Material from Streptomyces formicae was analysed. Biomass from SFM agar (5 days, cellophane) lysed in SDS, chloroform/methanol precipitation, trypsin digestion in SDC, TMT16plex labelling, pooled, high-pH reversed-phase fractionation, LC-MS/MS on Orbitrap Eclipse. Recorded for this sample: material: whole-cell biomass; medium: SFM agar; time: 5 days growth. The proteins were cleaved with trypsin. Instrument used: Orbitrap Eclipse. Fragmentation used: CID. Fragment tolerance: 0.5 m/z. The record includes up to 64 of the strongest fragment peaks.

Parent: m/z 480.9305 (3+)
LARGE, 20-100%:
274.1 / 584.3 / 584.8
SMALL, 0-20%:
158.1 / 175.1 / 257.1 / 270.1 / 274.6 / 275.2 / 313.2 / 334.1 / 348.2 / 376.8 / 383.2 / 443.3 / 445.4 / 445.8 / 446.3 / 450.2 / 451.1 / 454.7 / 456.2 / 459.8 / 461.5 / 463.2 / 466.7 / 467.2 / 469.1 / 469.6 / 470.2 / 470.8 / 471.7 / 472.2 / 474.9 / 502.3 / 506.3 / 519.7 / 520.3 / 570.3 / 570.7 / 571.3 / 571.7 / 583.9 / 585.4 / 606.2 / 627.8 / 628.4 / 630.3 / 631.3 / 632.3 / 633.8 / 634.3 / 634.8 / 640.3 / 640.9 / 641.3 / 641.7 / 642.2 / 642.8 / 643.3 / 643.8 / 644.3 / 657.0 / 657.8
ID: [TMTpro]-REGYEVEVR (very strong)
Mods: a TMTpro tag on the N-terminus | Elemental formula: C56[13C]7H102N16[15N]2O20 | Monoisotopic mass: 1439.7693 Da | Mass error: +0.2 ppm | Bond coverage: 4 of 8 | Observed mass: 1439.770 Da
Peaks accounted for:
ion	m/z
y1	175.1
y2	274.1
y4	502.3
b5 2+	470.2
b6 2+	519.7
b7 2+	584.3
b8 2+	633.8
y1-NH3	158.1
b3-NH3	630.3